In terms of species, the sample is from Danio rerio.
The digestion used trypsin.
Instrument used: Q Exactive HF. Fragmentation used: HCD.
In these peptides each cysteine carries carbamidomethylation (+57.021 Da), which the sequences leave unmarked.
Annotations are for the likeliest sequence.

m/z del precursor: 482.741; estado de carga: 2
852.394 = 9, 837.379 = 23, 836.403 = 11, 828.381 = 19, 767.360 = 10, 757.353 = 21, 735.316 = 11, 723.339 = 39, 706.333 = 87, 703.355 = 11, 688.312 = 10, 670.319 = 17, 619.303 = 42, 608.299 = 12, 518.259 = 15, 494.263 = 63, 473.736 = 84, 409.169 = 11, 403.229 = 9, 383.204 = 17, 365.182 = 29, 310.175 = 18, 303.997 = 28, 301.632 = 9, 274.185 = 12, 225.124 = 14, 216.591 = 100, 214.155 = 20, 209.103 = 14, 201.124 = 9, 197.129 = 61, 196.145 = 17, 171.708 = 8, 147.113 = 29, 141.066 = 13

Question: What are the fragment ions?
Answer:
y1: 147.113
a2: 214.155
b2-NH3: 225.124
y2: 310.175
precursor-H2O++: 473.736
y4: 494.263
y5: 608.299
y6: 723.339
y7: 836.403

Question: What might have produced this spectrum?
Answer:
1. QIDNPSYK [very strong]
Likely also present: GAMSTDEVR (2+, m/z 483.22): y2 274.185, y3 403.229, y4 518.259, y5 619.303, y6 706.333, y7 837.379